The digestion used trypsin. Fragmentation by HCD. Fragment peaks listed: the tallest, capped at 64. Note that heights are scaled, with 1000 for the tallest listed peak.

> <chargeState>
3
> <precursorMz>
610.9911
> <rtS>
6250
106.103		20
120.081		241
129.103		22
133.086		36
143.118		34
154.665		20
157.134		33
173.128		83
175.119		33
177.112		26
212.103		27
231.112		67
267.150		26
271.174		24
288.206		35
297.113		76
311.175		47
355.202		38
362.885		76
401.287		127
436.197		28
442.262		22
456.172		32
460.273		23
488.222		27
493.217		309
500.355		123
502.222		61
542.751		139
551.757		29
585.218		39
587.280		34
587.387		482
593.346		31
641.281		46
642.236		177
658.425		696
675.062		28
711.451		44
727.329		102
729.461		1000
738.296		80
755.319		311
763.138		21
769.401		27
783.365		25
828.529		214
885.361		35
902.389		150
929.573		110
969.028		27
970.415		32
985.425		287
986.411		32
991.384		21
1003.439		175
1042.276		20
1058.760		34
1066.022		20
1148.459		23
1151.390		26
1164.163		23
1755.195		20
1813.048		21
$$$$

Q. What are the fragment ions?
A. y1 = 175.119, y2 = 288.206, y3 = 401.287, y4 = 500.355, y5 = 587.387, y6 = 658.425, y7 = 729.461, y8 = 828.529, y9 = 929.573, b2 = 212.103, b4 = 456.172, b5 = 585.218, b6 = 642.236, b7 = 755.319, b8 = 902.389, b9 = 1003.439, y2-NH3 = 271.174, y7-H2O = 711.451, b7-NH3 = 738.296, b8-NH3 = 885.361, b9-H2O = 985.425, b9-NH3 = 986.411, a7 = 727.329, internal-PDEEGL = 641.281, immonium F = 120.081

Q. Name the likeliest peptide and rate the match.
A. NPDEEGLFTVAASVIIR
Estimated confidence: 0.99

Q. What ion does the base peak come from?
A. m/z: 729.461 | Ion: y7 | Description: the last 7 residues (AASVIIR), charge 1+

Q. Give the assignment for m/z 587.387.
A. m/z 587.387 is assigned as y5, that is, the last 5 residues (SVIIR), charge 1+.

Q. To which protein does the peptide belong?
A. Butyrophilin subfamily 1 member A1 (BTN1A1, Q13410), residues 193 to 209.